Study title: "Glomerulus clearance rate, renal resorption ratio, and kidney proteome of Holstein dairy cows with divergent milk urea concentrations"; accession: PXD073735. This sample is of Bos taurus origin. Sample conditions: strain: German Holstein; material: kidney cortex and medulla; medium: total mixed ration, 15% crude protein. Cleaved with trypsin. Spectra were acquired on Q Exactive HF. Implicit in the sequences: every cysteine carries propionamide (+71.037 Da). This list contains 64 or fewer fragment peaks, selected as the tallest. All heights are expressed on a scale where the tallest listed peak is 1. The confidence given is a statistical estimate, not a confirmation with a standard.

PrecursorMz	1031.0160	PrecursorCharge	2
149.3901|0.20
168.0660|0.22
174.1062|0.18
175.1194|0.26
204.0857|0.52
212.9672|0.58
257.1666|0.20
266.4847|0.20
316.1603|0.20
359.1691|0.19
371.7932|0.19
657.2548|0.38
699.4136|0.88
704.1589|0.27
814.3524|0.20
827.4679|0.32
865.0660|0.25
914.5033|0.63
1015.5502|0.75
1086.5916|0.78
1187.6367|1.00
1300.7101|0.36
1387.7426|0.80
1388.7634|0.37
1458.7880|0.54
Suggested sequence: DENPFASLTATSQPIAATAR
Certainty: very high
Formula: C88H141N25O32; Calculated mass: 2060.0174 Da; Matched intensity: 66%; Cleavages seen: 10 of 19; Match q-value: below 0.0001; From protein: Ubiquitin conjugation factor E4 (UBE4B, A6QNS2); Location: 218-237; Order taken from the database: D1-F5, P14-A19
Annotated peaks: 175.1194 (y1 +R), 699.4136 (y7), 827.4679 (y8 +Q), 914.5033 (y9 +S), 1015.5502 (y10 +T), 1086.5916 (y11 +A), 1187.6367 (y12 +T), 1300.7101 (y13 +L), 1387.7426 (y14 +S), 1458.7880 (y15 +A), 657.2548 (b6-NH3), 359.1691 (internal-NPF)